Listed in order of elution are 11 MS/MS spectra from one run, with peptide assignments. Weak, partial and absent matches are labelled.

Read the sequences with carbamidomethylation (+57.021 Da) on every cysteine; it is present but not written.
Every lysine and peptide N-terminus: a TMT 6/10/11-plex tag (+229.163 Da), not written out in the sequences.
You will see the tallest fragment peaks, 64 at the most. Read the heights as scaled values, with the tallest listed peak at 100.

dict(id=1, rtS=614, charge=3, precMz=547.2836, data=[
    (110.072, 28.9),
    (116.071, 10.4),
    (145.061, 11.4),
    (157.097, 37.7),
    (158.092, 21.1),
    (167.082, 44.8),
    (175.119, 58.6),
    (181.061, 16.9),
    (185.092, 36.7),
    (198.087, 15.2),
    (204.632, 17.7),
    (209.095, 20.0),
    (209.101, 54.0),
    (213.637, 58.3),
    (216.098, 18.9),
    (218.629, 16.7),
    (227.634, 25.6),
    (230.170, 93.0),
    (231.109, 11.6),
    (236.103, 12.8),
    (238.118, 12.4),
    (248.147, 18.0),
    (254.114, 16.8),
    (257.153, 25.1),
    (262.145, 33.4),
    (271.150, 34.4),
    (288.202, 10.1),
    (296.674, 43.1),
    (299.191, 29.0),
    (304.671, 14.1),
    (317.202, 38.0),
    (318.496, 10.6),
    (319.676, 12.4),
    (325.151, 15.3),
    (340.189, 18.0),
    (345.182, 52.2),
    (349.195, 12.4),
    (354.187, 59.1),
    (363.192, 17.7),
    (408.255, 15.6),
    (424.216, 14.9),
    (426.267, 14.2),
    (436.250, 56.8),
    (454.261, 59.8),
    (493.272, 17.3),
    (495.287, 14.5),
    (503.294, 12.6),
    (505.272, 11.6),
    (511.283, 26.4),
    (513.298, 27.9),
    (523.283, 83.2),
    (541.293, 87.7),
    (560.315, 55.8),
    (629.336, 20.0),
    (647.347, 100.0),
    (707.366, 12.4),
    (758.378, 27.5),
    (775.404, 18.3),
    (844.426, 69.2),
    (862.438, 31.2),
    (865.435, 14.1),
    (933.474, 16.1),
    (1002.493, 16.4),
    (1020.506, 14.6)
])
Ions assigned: 175.119 y1 | 288.202 y2 | 503.294 y4 | 560.315 y5 | 647.347 y6 | 775.404 y7 | 862.438 y8 | 933.474 y9 | 1002.493 y10 | 317.202 b1 | 454.261 b2 | 227.634 b2(2+) | 541.293 b3 | 271.150 b3(2+) | 319.676 b4(2+) | 707.366 b5 | 354.187 b5(2+) | 865.435 b7 | 158.092 y1-NH3 | 629.336 y6-H2O | 758.378 y7-NH3 | 844.426 y8-H2O | 436.250 b2-H2O | 218.629 b2-H2O(2+) | 523.283 b3-H2O | 262.145 b3-H2O(2+) | 345.182 b5-H2O(2+) | 424.216 b7-H2O(2+) | 426.267 a2 | 513.298 a3 | 145.061 int(SG) | 157.097 int(SP-CO) | 167.082 int(PS[Dehydrated]) | 185.092 int(SP) | 198.087 int(SQ-H2O) | 216.098 int(SQ) | 236.103 int(SPS[Dehydrated]-H2O) | 238.118 int(PS[Dehydrated]A) | 254.114 int(SPS[Dehydrated]) | 325.151 int(SPS[Dehydrated]A) | 110.072 immonium H | 230.170 tag ion
Candidate sequences: {"SHSPS[Dehydrated]ASQSGSQLR": "55%", "SHS[Dehydrated]PSASQSGSQLR": "25%", "SHSPSAS[Dehydrated]QSGSQLR": "10%"}
The peaks do not settle the modification site.
Taxon: Homo sapiens

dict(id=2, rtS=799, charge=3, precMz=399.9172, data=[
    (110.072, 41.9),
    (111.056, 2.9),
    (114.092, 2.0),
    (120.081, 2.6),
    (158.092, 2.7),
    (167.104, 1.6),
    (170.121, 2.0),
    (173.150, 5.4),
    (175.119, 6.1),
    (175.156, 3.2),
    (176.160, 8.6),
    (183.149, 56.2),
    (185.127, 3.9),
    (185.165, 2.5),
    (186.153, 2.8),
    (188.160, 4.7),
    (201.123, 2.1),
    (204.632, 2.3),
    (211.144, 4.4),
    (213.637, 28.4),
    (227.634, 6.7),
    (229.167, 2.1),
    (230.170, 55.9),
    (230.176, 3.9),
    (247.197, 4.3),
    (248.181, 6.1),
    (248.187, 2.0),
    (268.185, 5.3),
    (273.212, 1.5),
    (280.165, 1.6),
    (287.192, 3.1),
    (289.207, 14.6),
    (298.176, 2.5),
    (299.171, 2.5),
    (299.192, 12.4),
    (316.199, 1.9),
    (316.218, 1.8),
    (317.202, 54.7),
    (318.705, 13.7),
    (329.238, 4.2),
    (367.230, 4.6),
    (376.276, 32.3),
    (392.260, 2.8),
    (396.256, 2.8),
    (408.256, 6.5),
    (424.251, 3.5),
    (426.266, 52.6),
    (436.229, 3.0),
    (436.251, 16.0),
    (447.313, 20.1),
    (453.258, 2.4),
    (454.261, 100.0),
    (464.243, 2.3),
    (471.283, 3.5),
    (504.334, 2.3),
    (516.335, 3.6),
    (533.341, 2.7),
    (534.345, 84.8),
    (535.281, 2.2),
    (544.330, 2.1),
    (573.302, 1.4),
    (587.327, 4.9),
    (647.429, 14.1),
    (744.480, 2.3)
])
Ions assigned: 376.276 y1 | 447.313 y2 | 534.345 y3 | 647.429 y4 | 744.480 y5 | 317.202 b1 | 454.261 b2 | 227.634 b2(2+) | 516.335 y3-H2O | 436.251 b2-H2O | 289.207 a1 | 426.266 a2 | 183.149 int(PI-CO) | 201.123 int(IS) | 211.144 int(PI) | 280.165 int(PIS-H2O) | 298.176 int(PIS) | 110.072 immonium H | 230.170 tag ion
Candidate sequences: {"SHPISAK": "99%"}
Elemental formula: C48[13C]8H94N12[15N]2O14 | Intensity explained: 75% | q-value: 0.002 | Taxon: Homo sapiens

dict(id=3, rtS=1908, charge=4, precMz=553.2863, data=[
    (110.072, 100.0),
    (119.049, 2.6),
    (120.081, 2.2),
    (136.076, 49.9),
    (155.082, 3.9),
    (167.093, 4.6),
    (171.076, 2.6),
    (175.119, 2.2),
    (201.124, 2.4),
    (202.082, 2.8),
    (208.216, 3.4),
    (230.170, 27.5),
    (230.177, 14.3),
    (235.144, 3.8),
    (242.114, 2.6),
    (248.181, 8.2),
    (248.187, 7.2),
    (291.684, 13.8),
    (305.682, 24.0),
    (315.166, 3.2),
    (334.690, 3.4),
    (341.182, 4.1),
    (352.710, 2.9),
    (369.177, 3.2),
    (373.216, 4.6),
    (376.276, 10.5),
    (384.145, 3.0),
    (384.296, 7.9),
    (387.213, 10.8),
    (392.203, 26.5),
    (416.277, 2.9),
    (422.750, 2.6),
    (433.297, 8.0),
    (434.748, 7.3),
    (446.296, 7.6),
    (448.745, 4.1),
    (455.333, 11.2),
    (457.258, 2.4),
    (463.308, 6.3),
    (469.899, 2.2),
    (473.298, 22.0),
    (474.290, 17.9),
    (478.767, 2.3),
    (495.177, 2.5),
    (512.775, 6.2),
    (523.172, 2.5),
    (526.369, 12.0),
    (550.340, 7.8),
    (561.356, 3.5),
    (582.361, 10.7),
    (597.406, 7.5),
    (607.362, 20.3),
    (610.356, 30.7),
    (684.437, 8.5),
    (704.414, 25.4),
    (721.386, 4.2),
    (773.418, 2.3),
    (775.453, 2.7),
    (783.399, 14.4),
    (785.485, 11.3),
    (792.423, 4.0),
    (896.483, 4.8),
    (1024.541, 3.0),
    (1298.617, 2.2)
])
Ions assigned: 376.276 y1 | 463.308 y2 | 550.340 y3 | 607.362 y4 | 704.414 y5 | 352.710 y5(2+) | 775.453 y6 | 474.290 b2 | 334.690 b4(2+) | 783.399 b5 | 392.203 b5(2+) | 896.483 b6 | 448.745 b6(2+) | 1024.541 b7 | 512.775 b7(2+) | 1298.617 b10 | 446.296 a2 | 155.082 int(PG) | 242.114 int(PGS) | 110.072 immonium H | 120.081 immonium F | 230.170 tag ion
Candidate sequences: {"PFHGDIQCGGHAPGSSK": "99%"}
Elemental formula: C90[13C]8H150N26[15N]2O28S | Intensity explained: 47% | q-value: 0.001 | Taxon: Homo sapiens

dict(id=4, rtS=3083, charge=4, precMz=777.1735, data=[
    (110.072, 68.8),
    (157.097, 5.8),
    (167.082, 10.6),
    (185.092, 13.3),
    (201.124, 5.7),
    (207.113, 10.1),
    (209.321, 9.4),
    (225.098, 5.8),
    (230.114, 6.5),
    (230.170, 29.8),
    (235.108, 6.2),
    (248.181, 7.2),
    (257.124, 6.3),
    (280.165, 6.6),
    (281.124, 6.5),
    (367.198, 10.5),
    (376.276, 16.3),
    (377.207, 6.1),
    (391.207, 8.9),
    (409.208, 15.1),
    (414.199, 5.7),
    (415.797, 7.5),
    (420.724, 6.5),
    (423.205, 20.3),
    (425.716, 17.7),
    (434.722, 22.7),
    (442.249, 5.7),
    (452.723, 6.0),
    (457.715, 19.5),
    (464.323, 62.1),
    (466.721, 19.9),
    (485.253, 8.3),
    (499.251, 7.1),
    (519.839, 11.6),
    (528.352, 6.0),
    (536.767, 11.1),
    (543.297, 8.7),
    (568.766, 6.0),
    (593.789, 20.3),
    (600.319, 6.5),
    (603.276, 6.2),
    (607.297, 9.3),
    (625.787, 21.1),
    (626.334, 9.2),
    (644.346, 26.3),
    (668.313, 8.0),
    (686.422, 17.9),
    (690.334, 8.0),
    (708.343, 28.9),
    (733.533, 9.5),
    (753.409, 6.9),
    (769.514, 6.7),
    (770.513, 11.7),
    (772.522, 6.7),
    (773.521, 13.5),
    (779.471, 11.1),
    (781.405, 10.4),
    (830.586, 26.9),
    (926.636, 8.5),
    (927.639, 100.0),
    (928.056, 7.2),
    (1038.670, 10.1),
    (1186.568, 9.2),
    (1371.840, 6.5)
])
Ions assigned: 376.276 y1 | 733.533 y2 | 830.586 y3 | 415.797 y3(2+) | 927.639 y4 | 464.323 y4(2+) | 528.352 y5(2+) | 1371.840 y8 | 686.422 y8(2+) | 779.471 y10(2+) | 928.056 y13(2+) | 377.207 b1 | 607.297 b3 | 708.343 b4 | 423.205 b5(2+) | 466.721 b6(2+) | 568.766 b8(2+) | 625.787 b9(2+) | 1186.568 b20(2+) | 1038.670 y5-NH3 | 519.839 y5-NH3(2+) | 442.249 b2-CH4SO | 543.297 b3-CH4SO | 644.346 b4-CH4SO | 690.334 b4-H2O | 781.405 b5-CH4SO | 414.199 b5-H2O(2+) | 457.715 b6-H2O(2+) | 157.097 int(PS-CO) | 167.082 int(PS-H2O) | 185.092 int(PS) | 201.124 int(SI) | 207.113 int(SF-CO) | 225.098 int(HS) | 230.114 int(TQ) | 235.108 int(SF) | 257.124 int(QQ) | 110.072 immonium H | 230.170 tag ion
Candidate sequences: {"M[Oxidation]ETTHSFGNPSISVSTQQPPKK with an M+1 precursor": "99%"}
Elemental formula: C127[13C]12H225N32[15N]3O42S | Intensity explained: 73% | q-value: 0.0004 | Taxon: Homo sapiens

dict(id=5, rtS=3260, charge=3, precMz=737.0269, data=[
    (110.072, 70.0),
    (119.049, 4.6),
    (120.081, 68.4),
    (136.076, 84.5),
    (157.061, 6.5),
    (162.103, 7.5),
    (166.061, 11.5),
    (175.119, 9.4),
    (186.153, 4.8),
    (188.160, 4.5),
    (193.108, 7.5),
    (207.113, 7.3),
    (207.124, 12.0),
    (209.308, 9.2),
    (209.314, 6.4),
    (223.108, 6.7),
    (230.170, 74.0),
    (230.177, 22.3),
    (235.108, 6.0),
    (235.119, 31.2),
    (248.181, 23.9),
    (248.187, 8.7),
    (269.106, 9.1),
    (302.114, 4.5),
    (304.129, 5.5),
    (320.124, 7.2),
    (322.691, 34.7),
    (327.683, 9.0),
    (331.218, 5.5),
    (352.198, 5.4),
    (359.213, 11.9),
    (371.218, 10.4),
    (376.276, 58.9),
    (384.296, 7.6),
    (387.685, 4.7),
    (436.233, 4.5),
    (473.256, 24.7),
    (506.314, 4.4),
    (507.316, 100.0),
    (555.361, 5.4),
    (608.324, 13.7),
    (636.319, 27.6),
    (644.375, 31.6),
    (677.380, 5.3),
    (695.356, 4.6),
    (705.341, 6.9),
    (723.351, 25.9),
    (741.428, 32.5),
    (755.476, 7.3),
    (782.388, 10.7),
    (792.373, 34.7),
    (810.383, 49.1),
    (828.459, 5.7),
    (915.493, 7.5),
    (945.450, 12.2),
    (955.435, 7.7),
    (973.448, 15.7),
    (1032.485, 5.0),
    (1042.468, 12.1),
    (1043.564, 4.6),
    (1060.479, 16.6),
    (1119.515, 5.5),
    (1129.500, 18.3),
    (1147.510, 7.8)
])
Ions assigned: 376.276 y1 | 507.316 y2 | 644.375 y3 | 322.691 y3(2+) | 741.428 y4 | 371.218 y4(2+) | 828.459 y5 | 915.493 y6 | 359.213 b1 | 473.256 b2 | 636.319 b3 | 723.351 b4 | 810.383 b5 | 973.448 b6 | 1060.479 b7 | 1147.510 b8 | 705.341 b4-H2O | 792.373 b5-H2O | 955.435 b6-H2O | 1042.468 b7-H2O | 1129.500 b8-H2O | 331.218 a1 | 608.324 a3 | 695.356 a4 | 782.388 a5 | 945.450 a6 | 1032.485 a7 | 1119.515 a8 | 207.113 int(SF-CO) | 207.124 int(PH-CO) | 235.108 int(SF) | 235.119 int(PH) | 269.106 int(HM) | 110.072 immonium H | 120.081 immonium F | 136.076 immonium Y | 230.170 tag ion
Candidate sequences: {"ENYSSYSSFSSPHMK": "99%"}
Elemental formula: C92[13C]8H147N21[15N]2O31S | Intensity explained: 82% | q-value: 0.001 | Taxon: Homo sapiens

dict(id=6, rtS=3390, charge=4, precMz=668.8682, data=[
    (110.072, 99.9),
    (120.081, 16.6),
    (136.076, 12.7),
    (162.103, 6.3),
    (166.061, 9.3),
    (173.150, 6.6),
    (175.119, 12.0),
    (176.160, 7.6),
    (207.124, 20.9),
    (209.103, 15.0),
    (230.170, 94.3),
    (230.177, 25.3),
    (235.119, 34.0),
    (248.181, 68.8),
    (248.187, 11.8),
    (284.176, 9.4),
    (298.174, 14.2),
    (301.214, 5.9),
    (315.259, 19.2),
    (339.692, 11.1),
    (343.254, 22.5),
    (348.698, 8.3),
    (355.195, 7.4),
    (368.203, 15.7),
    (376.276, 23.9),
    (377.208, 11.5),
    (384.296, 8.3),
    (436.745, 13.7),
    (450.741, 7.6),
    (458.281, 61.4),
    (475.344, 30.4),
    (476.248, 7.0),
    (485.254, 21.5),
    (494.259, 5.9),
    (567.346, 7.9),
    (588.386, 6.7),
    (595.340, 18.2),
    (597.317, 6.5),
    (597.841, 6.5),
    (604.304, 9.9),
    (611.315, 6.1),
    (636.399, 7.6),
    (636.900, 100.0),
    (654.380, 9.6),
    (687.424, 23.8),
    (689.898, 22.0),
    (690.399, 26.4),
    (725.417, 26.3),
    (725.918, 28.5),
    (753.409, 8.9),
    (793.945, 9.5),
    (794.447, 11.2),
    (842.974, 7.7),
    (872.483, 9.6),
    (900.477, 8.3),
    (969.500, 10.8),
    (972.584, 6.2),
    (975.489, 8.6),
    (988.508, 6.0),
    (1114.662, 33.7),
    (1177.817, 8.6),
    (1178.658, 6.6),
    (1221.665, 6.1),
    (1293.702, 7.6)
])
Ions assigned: 376.276 y1 | 475.344 y2 | 687.424 y4 | 597.841 y8(2+) | 654.380 y9(2+) | 689.898 y10(2+) | 725.417 y11(2+) | 793.945 y12(2+) | 343.254 b1 | 458.281 b2 | 595.340 b3 | 298.174 b3(2+) | 348.698 b4(2+) | 753.409 b5 | 377.208 b5(2+) | 900.477 b6 | 450.741 b6(2+) | 494.259 b7(2+) | 611.315 b9(2+) | 339.692 b4-H2O(2+) | 368.203 b5-H2O(2+) | 969.500 b7-H2O | 485.254 b7-H2O(2+) | 315.259 a1 | 567.346 a3 | 872.483 a6 | 207.124 int(PH-CO) | 209.103 int(HA) | 235.119 int(PH) | 110.072 immonium H | 120.081 immonium F | 136.076 immonium Y | 230.170 tag ion | 690.399 y10(2+)+i | 725.918 y11(2+)+i | 794.447 y12(2+)+i
Candidate sequences: {"IDHTGFSPHAAIYSTRPDVK with an M+2 precursor": "99%"}
Elemental formula: C115[13C]8H190N30[15N]2O34 | Intensity explained: 65% | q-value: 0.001 | Taxon: Homo sapiens

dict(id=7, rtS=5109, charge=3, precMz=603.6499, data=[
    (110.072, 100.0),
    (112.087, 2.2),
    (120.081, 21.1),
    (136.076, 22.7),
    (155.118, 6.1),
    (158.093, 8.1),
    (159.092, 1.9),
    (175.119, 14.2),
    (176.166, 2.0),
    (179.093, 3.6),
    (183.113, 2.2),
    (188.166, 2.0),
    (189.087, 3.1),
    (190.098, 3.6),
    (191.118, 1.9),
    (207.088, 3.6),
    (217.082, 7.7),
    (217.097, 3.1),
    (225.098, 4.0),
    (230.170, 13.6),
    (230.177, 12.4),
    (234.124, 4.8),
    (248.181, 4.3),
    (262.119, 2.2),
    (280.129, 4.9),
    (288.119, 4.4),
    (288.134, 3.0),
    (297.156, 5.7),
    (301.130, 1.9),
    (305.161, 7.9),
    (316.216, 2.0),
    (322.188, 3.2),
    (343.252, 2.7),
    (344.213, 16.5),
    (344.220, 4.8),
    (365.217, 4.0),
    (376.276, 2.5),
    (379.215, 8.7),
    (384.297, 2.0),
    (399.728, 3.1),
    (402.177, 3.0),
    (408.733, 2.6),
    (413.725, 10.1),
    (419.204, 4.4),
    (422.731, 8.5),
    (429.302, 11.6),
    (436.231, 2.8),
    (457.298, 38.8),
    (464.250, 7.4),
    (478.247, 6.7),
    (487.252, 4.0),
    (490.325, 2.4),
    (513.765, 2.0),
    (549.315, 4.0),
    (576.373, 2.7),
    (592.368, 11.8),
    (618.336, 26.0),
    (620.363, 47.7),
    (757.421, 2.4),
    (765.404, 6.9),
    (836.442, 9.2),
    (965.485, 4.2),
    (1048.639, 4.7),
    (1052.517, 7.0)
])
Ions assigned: 175.119 y1 | 322.188 y2 | 436.231 y3 | 549.315 y4 | 618.336 y5 | 765.404 y6 | 836.442 y7 | 965.485 y8 | 1052.517 y9 | 344.213 b1 | 457.298 b2 | 620.363 b3 | 757.421 b4 | 379.215 b4(2+) | 422.731 b5(2+) | 487.252 b6(2+) | 158.093 y1-NH3 | 305.161 y2-NH3 | 419.204 y3-NH3 | 413.725 b5-H2O(2+) | 478.247 b6-H2O(2+) | 513.765 b7-H2O(2+) | 316.216 a1 | 429.302 a2 | 592.368 a3 | 155.118 int(S[Dehydrated]I-CO) | 183.113 int(S[Dehydrated]I) | 189.087 int(SE-CO) | 207.088 int(HS-H2O) | 217.082 int(SE) | 217.097 int(FS[Dehydrated]) | 225.098 int(HS) | 234.124 int(NF-CO) | 262.119 int(NF) | 288.119 int(SEA) | 288.134 int(AFS[Dehydrated]) | 297.156 int(S[Dehydrated]IN) | 301.130 int(YH) | 110.072 immonium H | 112.087 immonium R-NH3 | 120.081 immonium F | 136.076 immonium Y | 230.170 tag ion
Candidate sequences: {"NLYHSEAFS[Dehydrated]INFR": "90%"}
Elemental formula: C81[13C]4H122N21[15N]O22 | Intensity explained: 86% | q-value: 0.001 | Taxon: Bos taurus

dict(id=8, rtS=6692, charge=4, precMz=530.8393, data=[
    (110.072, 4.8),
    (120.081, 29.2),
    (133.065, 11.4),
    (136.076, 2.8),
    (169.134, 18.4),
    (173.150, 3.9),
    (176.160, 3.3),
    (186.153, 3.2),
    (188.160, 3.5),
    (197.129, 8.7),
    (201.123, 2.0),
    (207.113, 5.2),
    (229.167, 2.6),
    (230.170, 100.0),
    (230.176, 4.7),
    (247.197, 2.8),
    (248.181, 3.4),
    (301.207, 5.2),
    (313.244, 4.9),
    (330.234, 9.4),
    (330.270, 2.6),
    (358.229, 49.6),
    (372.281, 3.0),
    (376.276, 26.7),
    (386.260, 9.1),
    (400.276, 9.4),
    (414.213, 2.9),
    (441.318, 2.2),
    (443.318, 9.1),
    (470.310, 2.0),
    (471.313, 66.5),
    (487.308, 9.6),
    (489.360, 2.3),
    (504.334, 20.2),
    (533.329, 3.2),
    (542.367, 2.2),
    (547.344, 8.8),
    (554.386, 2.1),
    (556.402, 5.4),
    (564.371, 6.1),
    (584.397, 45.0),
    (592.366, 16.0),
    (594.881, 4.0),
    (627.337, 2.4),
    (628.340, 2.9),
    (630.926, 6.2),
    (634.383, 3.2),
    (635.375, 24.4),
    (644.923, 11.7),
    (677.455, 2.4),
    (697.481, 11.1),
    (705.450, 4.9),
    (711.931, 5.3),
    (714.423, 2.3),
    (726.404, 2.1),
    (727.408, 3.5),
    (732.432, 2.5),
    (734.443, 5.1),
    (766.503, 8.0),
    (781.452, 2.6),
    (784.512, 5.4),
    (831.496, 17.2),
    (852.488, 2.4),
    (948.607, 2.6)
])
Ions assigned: 376.276 y1 | 504.334 y2 | 635.375 y3 | 734.443 y4 | 831.496 y5 | 594.881 y6(2+) | 711.931 y8(2+) | 358.229 b1 | 471.313 b2 | 584.397 b3 | 697.481 b4 | 784.512 b5 | 644.923 b7(2+) | 487.308 y2-NH3 | 766.503 b5-H2O | 330.234 a1 | 443.318 a2 | 556.402 a3 | 169.134 int(PV-CO) | 197.129 int(PV) | 201.123 int(LS) | 554.386 int(KPV) | 592.366 int(SFK) | 705.450 int(LSFK) | 120.081 immonium F | 230.170 tag ion
Candidate sequences: {"QLLLSFKPVMQK with an M+1 precursor": "99%"}
Elemental formula: C91[13C]12H174N19[15N]3O22S | Intensity explained: 77% | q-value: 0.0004 | Taxon: Homo sapiens

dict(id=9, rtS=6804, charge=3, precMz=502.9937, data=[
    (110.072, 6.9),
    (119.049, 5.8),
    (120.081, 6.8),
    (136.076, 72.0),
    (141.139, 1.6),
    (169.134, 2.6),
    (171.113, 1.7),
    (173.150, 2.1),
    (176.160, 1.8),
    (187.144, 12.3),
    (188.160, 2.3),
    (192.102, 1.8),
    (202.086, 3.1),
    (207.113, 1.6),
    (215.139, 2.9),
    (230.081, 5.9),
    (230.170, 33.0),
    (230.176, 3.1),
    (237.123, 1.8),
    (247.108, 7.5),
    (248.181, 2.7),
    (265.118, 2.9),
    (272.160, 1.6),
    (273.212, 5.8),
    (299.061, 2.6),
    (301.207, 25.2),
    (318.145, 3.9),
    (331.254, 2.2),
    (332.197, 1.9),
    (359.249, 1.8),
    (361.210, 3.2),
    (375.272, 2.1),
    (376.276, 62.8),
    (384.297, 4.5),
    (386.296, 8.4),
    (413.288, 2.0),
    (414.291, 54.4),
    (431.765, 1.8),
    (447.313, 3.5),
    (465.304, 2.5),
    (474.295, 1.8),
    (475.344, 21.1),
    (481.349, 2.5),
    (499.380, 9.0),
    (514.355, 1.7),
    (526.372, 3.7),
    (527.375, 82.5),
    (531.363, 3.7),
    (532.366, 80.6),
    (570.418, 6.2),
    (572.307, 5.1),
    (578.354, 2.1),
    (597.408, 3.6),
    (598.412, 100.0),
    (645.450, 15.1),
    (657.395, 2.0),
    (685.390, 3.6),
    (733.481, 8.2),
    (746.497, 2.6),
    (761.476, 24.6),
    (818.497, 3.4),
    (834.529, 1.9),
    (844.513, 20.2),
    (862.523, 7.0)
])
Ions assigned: 376.276 y1 | 475.344 y2 | 532.366 y3 | 645.450 y4 | 746.497 y5 | 301.207 b1 | 414.291 b2 | 527.375 b3 | 598.412 b4 | 761.476 b5 | 862.523 b6 | 359.249 y1-NH3 | 514.355 y3-H2O | 844.513 b6-H2O | 273.212 a1 | 386.296 a2 | 499.380 a3 | 570.418 a4 | 733.481 a5 | 834.529 a6 | 171.113 int(LG) | 187.144 int(TL-CO) | 215.139 int(TL) | 237.123 int(YT-CO) | 247.108 int(YT-H2O) | 265.118 int(YT) | 272.160 int(TLG) | 136.076 immonium Y | 230.170 tag ion
Candidate sequences: {"ALLAYTLGVK": "99%"}
Elemental formula: C66[13C]8H125N13[15N]2O17 | Intensity explained: 86% | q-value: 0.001 | Cleavage: one end was not made by the enzyme

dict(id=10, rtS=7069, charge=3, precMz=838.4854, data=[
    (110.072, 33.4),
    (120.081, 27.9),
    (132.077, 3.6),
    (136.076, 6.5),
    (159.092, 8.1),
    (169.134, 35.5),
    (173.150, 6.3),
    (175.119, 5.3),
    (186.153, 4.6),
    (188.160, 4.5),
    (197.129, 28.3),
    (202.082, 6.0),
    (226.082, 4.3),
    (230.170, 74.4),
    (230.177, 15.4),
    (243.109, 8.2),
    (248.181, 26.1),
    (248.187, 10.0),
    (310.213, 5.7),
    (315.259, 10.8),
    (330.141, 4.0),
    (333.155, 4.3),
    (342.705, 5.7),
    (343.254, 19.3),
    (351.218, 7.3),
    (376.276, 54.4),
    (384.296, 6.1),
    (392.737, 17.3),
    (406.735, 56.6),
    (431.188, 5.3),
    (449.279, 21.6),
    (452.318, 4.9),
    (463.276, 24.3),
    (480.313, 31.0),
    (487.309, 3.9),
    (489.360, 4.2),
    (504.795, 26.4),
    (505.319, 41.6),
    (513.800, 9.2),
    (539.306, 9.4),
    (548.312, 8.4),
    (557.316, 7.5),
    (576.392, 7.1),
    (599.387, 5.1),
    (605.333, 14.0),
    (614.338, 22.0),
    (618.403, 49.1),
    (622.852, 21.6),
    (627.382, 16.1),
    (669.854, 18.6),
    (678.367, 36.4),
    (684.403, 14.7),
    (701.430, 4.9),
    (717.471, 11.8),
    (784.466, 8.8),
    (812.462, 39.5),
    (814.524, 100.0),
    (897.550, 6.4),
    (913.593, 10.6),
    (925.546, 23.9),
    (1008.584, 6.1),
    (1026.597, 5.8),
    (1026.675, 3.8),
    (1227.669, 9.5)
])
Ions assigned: 376.276 y1 | 505.319 y2 | 618.403 y3 | 717.471 y4 | 814.524 y5 | 913.593 y6 | 1026.675 y7 | 343.254 b1 | 480.313 b2 | 627.382 b3 | 684.403 b4 | 342.705 b4(2+) | 812.462 b5 | 406.735 b5(2+) | 925.546 b6 | 463.276 b6(2+) | 1026.597 b7 | 513.800 b7(2+) | 557.316 b8(2+) | 1227.669 b9 | 614.338 b9(2+) | 678.367 b10(2+) | 487.309 y2-H2O | 1008.584 b7-H2O | 504.795 b7-H2O(2+) | 548.312 b8-H2O(2+) | 605.333 b9-H2O(2+) | 669.854 b10-NH3(2+) | 315.259 a1 | 452.318 a2 | 599.387 a3 | 784.466 a5 | 897.550 a6 | 169.134 int(VP-CO) | 197.129 int(VP) | 202.082 int(SN) | 243.109 int(NQ) | 310.213 int(LVP) | 330.141 int(SNQ) | 333.155 int(FGQ) | 431.188 int(TSNQ) | 110.072 immonium H | 120.081 immonium F | 230.170 tag ion
Candidate sequences: {"IHFGQITSNQMLVPVIEK with an M+1 precursor": "99%"}
Elemental formula: C109[13C]8H192N26[15N]2O30S | Intensity explained: 83% | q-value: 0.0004 | Taxon: Homo sapiens

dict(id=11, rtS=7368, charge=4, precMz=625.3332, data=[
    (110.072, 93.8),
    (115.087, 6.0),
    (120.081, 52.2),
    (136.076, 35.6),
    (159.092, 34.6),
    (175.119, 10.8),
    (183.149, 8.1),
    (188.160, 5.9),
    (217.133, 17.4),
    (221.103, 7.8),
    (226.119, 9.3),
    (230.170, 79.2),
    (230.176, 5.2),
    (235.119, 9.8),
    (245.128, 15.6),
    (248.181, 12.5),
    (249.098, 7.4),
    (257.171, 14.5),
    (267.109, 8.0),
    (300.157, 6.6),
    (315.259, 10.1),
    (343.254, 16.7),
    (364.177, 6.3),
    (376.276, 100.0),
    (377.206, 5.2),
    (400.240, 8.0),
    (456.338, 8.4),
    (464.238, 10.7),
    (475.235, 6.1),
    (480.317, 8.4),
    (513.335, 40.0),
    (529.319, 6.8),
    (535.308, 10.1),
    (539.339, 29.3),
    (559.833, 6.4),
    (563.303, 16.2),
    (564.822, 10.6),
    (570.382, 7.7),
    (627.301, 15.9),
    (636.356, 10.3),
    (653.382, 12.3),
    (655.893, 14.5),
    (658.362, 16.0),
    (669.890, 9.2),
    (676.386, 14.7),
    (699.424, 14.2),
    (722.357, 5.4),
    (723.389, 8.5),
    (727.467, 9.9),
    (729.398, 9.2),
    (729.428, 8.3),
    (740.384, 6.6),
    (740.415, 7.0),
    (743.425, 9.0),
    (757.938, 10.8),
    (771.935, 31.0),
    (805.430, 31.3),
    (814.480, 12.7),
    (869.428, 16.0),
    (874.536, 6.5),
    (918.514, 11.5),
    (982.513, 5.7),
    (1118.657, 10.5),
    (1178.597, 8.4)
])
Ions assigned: 376.276 y1 | 513.335 y2 | 257.171 y2(2+) | 727.467 y4 | 874.536 y5 | 1118.657 y7 | 559.833 y7(2+) | 377.206 b1 | 464.238 b2 | 627.301 b3 | 740.384 b4 | 869.428 b5 | 982.513 b6 | 400.240 b2-CH4SO | 563.303 b3-CH4SO | 676.386 b4-CH4SO | 805.430 b5-CH4SO | 918.514 b6-CH4SO | 1178.597 b8-CH4SO | 217.133 int(PF-CO) | 235.119 int(HP) | 245.128 int(PF) | 249.098 int(EH-H2O) | 267.109 int(EH) | 110.072 immonium H | 120.081 immonium F | 136.076 immonium Y | 230.170 tag ion
Candidate sequences: {"M[Oxidation]SYLELMEHPFFTLHK with an M+1 precursor": "99%"}
Elemental formula: C111[13C]8H179N23[15N]2O29S2 | Intensity explained: 62% | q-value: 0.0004 | Taxon: Homo sapiens

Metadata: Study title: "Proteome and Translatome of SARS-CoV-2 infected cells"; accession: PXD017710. The sample was prepared from Homo sapiens. Experimental condition: run type: fraction series; material: cells; fraction: 8. Proteins were proteolysed with trypsin. The instrument in this experiment was Q Exactive HF; ions were fragmented by HCD.